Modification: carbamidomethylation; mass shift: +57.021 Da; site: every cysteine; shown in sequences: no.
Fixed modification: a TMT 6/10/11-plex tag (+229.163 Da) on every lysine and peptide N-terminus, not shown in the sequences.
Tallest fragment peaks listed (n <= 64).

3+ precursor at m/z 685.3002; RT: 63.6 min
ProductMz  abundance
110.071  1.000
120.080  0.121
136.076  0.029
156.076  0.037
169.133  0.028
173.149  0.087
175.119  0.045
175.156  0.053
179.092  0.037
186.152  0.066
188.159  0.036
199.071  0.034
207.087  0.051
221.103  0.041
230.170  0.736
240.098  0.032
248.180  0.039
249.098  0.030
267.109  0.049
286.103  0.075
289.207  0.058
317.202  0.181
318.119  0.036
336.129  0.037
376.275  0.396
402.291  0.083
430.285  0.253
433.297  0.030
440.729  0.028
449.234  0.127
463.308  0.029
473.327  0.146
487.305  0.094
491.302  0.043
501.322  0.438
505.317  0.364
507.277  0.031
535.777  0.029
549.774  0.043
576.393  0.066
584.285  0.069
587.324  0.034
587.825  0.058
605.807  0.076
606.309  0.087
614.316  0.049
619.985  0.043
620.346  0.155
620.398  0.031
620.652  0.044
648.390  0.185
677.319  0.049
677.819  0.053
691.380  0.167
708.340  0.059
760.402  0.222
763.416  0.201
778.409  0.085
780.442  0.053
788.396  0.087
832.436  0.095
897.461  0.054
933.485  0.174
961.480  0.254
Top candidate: SLAFDS(ph)EHS(ph)ADEK
Assignment confidence: very strong
Lower-ranked matches: none found
Mods: phosphorylation on S6 and phosphorylation on S9; Calculated mass: 2052.8848 Da; Matched intensity: 73%; Backbone bonds with an ion: 9 of 12; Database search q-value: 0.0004; Species: Homo sapiens
Ions assigned:
Imm-H 110.071
intact tag 230.170
b3+ 501.322
y1+ 376.275
y2+ 505.317
b7-H3PO4+ 961.480
b2+ 430.285
y5-H3PO4+ 760.402
b5+ 763.416
b4+ 648.390
b1+ 317.202
y4+ 691.380
y3+ 620.346
a3+ 473.327
y6-H3PO4++ 449.234
Imm-F 120.080
b6-H3PO4+ 832.436
y2-H2O+ 487.305
a2+ 402.291
a1+ 289.207
y6-H3PO4+ 897.461
internal EH 267.109
b8-H3PO4++ 549.774
a4+ 620.398
internal EH-H2O 249.098

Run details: Organism of origin: Homo sapiens. Conditions of this sample: strain: KKU-055; material: biliary tract cancer cells; extract: IMAC phosphopeptide enrichment. Peptides were produced with trypsin as the protease. What were the spectra measured on? Q Exactive.